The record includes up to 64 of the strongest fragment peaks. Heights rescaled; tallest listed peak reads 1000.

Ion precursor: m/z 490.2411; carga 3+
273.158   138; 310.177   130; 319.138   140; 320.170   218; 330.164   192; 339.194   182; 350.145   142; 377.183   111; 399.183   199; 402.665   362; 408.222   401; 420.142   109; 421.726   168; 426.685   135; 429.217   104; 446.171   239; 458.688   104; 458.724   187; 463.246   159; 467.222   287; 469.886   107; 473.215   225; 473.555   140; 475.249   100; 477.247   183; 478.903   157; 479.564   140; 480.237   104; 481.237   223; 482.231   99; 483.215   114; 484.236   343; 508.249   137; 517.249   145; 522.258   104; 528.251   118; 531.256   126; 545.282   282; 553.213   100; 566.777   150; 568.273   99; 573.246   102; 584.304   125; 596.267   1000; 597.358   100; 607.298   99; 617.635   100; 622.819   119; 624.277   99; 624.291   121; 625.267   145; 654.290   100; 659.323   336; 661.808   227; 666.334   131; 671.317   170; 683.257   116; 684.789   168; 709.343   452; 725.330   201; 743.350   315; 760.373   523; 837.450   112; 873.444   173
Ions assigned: 408.22 is y3 +FNK | 545.28 is y4 +H | 659.32 is y5 +N | 330.16 is y5++ | 760.37 is y6 +T | 873.44 is y7 +L | 622.82 is y10++ +LEE | 666.33 is y11++ +S | 467.22 is b4 | 596.27 is b5 +E | 709.34 is b6 +L | 531.26 is b9++ +TNH | 661.81 is b11++ +FN | 528.25 is y4-NH3 | 743.35 is y6-NH3 | 320.17 is b3-H2O | 522.26 is b9-H2O++ | 568.27 is a5 | 484.24 is precursor-H2O+++
Putative peptide: HSLEELTNHFNK
Conf.: 99%
Molecular formula: C64H97N19O21
Precursor error: -6.2 ppm
Explained intensity: 46%
Cleavages seen: 9 of 11
Neutral mass: 1467.701 Da
Stretches of unproven order: L3-E4, F10-N11

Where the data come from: Material from Flavobacterium sp. F52 was analysed. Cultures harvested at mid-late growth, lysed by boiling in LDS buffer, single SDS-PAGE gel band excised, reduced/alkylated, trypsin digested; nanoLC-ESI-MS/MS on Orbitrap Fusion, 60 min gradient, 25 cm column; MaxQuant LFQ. Conditions of this sample: strain: DSM2064 (UW101); material: whole cells; medium: minimal A medium with xyloglucan. The proteins underwent trypsin digestion. What were the spectra measured on? Orbitrap Fusion.